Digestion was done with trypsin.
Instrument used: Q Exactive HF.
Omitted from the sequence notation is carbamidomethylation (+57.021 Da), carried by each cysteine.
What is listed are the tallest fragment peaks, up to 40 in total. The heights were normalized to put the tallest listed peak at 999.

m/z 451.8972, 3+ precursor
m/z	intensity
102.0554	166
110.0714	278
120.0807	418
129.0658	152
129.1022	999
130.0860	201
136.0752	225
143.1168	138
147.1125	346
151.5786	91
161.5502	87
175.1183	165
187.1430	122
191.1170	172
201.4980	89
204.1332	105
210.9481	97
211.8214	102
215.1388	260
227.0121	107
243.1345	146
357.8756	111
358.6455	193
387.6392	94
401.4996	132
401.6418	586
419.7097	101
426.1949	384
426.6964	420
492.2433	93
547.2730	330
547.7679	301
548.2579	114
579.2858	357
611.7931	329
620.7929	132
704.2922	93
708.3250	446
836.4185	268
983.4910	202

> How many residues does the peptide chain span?
10 residues.

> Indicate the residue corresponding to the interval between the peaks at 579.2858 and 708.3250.
They sit 129.0392 apart, and that matches glutamate (E) (residue mass 129.0426).

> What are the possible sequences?
IEQFKEFQER
Assignment confidence: 0.99

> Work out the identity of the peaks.
102.0554: imm(E); 120.0807: imm(F); 175.1183: y1; 215.1388: a2; 243.1345: b2; 492.2433: y7++; 547.2730: y8-H2O++; 547.7679: y8-NH3++; 579.2858: y4; 611.7931: y9-H2O++; 620.7929: y9++; 708.3250: y5; 836.4185: y6; 983.4910: y7

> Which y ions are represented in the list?
y1, y4, y5, y6, y7 and y9.